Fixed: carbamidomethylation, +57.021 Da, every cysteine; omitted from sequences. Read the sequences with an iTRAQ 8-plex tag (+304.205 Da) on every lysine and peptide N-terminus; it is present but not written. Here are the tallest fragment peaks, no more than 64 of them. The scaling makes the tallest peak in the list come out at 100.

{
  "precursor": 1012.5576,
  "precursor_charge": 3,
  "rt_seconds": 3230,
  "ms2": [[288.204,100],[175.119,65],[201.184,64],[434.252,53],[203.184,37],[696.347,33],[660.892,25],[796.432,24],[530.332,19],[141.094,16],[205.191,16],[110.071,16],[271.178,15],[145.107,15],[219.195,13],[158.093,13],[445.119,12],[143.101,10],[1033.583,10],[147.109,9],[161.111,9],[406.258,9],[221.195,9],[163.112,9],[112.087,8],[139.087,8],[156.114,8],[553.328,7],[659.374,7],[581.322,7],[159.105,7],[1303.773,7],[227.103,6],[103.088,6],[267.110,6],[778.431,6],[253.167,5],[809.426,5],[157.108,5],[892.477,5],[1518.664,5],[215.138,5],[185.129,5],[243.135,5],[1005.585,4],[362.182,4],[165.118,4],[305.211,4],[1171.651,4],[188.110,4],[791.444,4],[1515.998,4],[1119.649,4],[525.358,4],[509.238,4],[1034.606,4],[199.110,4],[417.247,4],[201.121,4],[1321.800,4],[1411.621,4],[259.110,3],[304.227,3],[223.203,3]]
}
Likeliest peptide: EFDLTKEEDLAALRHEIELR
Confidence in the match: 0.99
Mods: only the fixed ones
Calculated mass: 3034.6549 Da
Error: -1.3 ppm
Explained intensity: 55%
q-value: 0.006
Source protein: Dynamin-like GTPase OPA1, mitochondrial (Opa1, Q2TA68)
Observed mass: 3034.651 Da
Fragment annotation:
mz,ion
288.204,y2
175.119,y1
434.252,b1
696.347,b3
660.892,y11^2+
796.432,y6
530.332,y4
110.071,imm(H)
271.178,y2-17
158.093,y1-17
406.258,a1
112.087,imm(R-17)
553.328,a2
659.374,y5
581.322,b2
267.110,int(HE)
157.108,y1-18
892.477,b5-18
215.138,int(LT)
185.129,int(LA)
243.135,int(EI)
305.211,whole tag
509.238,int(HEIE)
417.247,y3

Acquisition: Source species: Rattus rattus. Sample details: material: INS-1E insulinoma cells; strain: INS-1E. Proteins were subjected to digestion with trypsin. Fragmentation by HCD; spectra measured on LTQ Orbitrap Velos.